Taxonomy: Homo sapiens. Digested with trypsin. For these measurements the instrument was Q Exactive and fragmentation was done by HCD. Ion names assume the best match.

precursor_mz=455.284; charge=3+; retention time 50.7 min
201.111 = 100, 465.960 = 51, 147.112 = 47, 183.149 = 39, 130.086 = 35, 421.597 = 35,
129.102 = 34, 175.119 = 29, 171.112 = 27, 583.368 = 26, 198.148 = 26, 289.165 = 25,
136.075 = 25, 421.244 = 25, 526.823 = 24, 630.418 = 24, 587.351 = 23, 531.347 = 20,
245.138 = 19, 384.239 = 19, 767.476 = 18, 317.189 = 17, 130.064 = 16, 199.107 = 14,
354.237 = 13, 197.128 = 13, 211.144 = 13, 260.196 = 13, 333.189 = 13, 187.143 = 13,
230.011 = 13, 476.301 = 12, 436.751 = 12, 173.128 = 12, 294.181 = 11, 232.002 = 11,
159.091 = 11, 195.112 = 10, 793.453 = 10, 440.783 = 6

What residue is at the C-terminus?
Lysine [K].

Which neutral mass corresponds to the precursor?
M = (m/z − 1.00728) × 3 = 1362.830 Da.

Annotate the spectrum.
129.102 -> y1-H2O+; 130.086 -> y1-NH3+; 147.112 -> y1+; 171.112 -> a2+; 187.143 -> y3++; 199.107 -> b2+; 260.196 -> y2+; 294.181 -> b3-H2O+; 384.239 -> y7++; 421.597 -> y12+++; 440.783 -> y8++; 476.301 -> y9++; 526.823 -> y10++; 531.347 -> y5+; 583.368 -> y11++; 630.418 -> y6+; 767.476 -> y7+

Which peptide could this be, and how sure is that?
TPLTALHVASLIK
Confidence in the match: confident